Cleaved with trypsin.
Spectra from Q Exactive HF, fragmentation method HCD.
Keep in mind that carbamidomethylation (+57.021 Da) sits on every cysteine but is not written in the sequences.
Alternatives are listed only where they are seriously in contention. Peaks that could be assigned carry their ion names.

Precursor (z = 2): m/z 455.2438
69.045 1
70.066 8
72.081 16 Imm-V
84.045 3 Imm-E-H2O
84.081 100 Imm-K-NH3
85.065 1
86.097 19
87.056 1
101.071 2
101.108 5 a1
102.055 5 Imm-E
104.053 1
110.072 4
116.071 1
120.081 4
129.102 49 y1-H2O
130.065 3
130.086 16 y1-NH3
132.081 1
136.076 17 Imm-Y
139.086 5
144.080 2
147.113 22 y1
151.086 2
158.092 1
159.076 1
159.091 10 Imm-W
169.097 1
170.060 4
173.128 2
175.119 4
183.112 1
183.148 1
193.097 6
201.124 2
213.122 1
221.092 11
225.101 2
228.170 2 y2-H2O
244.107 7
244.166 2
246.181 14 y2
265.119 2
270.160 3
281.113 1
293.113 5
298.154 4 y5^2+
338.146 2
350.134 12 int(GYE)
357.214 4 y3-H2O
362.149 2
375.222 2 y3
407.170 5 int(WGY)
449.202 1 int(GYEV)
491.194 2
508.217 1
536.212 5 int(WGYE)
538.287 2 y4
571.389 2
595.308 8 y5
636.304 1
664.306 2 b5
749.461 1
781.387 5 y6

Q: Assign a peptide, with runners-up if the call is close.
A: KWGYEVK (99%)